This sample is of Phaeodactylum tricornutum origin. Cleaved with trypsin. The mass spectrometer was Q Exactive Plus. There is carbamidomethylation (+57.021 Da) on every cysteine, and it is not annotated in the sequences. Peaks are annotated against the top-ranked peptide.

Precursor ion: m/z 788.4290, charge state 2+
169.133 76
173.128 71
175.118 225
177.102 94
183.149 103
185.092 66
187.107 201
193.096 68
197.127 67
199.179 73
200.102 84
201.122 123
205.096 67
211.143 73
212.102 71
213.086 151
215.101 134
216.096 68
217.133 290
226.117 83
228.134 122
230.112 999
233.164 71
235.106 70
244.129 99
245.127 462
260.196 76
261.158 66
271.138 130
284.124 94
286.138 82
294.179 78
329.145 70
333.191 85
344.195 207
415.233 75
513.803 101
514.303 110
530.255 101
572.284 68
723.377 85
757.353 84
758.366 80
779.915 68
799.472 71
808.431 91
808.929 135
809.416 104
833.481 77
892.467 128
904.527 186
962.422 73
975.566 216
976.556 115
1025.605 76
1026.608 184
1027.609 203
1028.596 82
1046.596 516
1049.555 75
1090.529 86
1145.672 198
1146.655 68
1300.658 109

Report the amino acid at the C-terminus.
Lysine, written K.

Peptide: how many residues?
Residues: 15.

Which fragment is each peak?
260.196  y2
833.481  y7
904.527  y8
975.566  y9
1046.596  y10
1145.672  y11
284.124  b3
530.255  b5
779.915  parent-NH3(2+)

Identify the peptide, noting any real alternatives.
GEPFVAAAQNLAFLK
P(correct): 99%

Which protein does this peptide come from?
CRC domain-containing protein (PHATRDRAFT_42794, B7FPK1), residues 396 to 410.